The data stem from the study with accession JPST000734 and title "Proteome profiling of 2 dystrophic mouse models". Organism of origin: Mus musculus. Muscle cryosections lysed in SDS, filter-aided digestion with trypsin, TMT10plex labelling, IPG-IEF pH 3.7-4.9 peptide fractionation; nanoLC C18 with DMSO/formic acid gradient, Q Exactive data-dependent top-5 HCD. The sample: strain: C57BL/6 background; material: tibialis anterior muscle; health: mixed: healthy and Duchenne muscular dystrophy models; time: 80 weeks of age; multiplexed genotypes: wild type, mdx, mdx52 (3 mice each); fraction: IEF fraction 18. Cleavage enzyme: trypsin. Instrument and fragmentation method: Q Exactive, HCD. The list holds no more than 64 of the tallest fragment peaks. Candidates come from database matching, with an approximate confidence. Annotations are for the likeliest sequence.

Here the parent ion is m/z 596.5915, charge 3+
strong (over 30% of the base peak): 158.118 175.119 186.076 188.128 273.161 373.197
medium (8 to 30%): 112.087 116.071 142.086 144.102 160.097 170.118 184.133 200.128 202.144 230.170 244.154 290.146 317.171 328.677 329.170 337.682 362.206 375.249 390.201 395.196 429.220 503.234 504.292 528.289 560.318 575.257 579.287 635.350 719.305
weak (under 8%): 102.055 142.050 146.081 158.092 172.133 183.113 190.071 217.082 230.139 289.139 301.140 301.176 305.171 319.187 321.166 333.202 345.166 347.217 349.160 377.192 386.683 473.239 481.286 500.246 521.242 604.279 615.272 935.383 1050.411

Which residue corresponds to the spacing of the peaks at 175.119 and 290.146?
The two peaks differ by 115.027; this matches aspartate (D), residue mass 115.027.

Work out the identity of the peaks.
* 175.119 = y1
* 290.146 = y2
* 273.161 = y4 2+
* 337.682 = y5 2+
* 395.196 = y6 2+
* 503.234 = y8 2+
* 390.201 = b1
* 521.242 = b2
* 158.092 = y1-NH3
* 429.220 = y3-NH3
* 528.289 = y4-NH3
* 328.677 = y5-H2O 2+
* 329.170 = y5-NH3 2+
* 386.683 = y6-NH3 2+
* 604.279 = b3-CH4SO
* 719.305 = b4-CH4SO
* 935.383 = b6-CH4SO
* 1050.411 = b7-CH4SO
* 362.206 = a1
* 575.257 = p-CH4SO 3+
* 500.246 = internal DEVR
* 102.055 = imm E
* 112.087 = imm R-NH3
* 230.170 = tag ion

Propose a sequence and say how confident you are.
#1 (tmt)-C(cam)MM(ox)DTDDEVRDR: 95%

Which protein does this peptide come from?
Coatomer subunit gamma-2 (Copg2, Q9QXK3), residues 516 to 527.

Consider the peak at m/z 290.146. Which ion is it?
Identity of m/z 290.146: y2 - the last 2 residues (DR), charge 1+.

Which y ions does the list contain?
y1, y2, y4, y5, y6 and y8.